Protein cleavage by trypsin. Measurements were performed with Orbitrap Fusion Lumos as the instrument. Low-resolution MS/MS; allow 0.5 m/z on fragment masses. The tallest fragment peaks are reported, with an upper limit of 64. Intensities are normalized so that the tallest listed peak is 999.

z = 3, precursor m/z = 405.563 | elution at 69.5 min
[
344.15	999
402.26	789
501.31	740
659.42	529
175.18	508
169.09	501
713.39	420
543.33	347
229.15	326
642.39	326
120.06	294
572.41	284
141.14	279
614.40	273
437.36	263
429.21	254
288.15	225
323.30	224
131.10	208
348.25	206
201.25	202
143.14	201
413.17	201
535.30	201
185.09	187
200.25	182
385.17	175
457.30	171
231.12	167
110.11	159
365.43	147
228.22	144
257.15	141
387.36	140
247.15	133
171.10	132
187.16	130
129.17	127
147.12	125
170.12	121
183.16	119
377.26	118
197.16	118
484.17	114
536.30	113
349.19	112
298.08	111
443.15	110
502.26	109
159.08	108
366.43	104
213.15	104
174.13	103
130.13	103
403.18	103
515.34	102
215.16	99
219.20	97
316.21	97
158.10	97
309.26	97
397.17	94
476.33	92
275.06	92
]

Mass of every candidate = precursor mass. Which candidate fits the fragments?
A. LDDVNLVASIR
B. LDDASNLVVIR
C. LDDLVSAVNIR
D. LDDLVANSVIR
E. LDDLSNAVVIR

C (LDDLVSAVNIR).

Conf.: confident
Annotation:
175.18  y1
288.15  y2
402.26  y3
501.31  y4
572.41  y5
659.42  y6
229.15  b2
344.15  b3
457.30  b4
158.10  y1-NH3
316.21  a3
403.18  y3 isotope
502.26  y4 isotope